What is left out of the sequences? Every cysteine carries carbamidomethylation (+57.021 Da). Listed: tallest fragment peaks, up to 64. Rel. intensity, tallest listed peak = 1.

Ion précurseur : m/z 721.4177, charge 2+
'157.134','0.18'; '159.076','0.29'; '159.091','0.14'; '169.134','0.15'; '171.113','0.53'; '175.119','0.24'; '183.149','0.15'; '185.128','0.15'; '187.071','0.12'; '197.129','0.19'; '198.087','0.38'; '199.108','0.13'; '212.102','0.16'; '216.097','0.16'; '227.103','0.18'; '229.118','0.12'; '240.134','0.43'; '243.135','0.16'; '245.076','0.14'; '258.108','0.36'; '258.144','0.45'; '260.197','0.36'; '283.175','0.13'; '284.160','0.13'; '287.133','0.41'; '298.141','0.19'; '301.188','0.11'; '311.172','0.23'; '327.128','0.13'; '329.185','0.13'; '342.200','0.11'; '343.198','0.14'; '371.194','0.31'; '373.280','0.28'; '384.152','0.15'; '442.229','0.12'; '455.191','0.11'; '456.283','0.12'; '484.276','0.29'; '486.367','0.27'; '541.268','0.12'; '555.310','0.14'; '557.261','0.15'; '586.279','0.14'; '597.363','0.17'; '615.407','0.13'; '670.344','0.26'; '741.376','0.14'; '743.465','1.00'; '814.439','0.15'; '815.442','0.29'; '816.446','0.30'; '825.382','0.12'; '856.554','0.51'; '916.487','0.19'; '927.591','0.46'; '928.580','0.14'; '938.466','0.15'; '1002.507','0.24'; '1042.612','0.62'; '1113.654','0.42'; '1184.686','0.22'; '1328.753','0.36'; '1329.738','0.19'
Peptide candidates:
#1 IGSAADALGAELLLK (confidence 99%)
PTMs: none | Calculated monoisotopic mass: 1440.8188 Da | Mass error: +1.4 ppm | Intensity explained: 62% | Protein match: NAD(P) transhydrogenase subunit alpha part 1 (pntAa, Q1LJ40) | Organism: Cupriavidus metallidurans
Marked peaks:
'157.134','0.18' int(AL-28); '159.076','0.29' int(SA); '159.091','0.14' n/a; '169.134','0.15' n/a; '171.113','0.53' b2; '175.119','0.24' n/a; '183.149','0.15' n/a; '185.128','0.15' int(AL); '187.071','0.12' int(AD); '197.129','0.19' n/a; '198.087','0.38' int(GSA-18); '199.108','0.13' n/a; '212.102','0.16' n/a; '216.097','0.16' int(GSA); '227.103','0.18' n/a; '229.118','0.12' n/a; '240.134','0.43' b3-18; '243.135','0.16' int(EL); '245.076','0.14' n/a; '258.108','0.36' int(AAD); '258.144','0.45' b3; '260.197','0.36' y2; '283.175','0.13' n/a; '284.160','0.13' n/a; '287.133','0.41' int(GSAA); '298.141','0.19' n/a; '301.188','0.11' a4; '311.172','0.23' b4-18; '327.128','0.13' n/a; '329.185','0.13' b4; '342.200','0.11' n/a; '343.198','0.14' n/a; '371.194','0.31' int(ADAL); '373.280','0.28' y3; '384.152','0.15' n/a; '442.229','0.12' n/a; '455.191','0.11' n/a; '456.283','0.12' n/a; '484.276','0.29' n/a; '486.367','0.27' y4; '541.268','0.12' n/a; '555.310','0.14' n/a; '557.261','0.15' n/a; '586.279','0.14' b7; '597.363','0.17' n/a; '615.407','0.13' y5; '670.344','0.26' n/a; '741.376','0.14' n/a; '743.465','1.00' y7; '814.439','0.15' n/a; '815.442','0.29' n/a; '816.446','0.30' n/a; '825.382','0.12' n/a; '856.554','0.51' y8; '916.487','0.19' n/a; '927.591','0.46' y9; '928.580','0.14' n/a; '938.466','0.15' b11-18; '1002.507','0.24' n/a; '1042.612','0.62' y10; '1113.654','0.42' y11; '1184.686','0.22' y12; '1328.753','0.36' y14; '1329.738','0.19' n/a

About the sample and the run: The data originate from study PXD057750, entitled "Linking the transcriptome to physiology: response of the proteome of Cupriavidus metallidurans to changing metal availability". Sample organism: Cupriavidus metallidurans CH34. Sample conditions: medium: Tris-buffered mineral salt medium with sodium gluconate. The proteins were cleaved with trypsin. MS2 spectra: HCD, acquired on Orbitrap Exploris 480.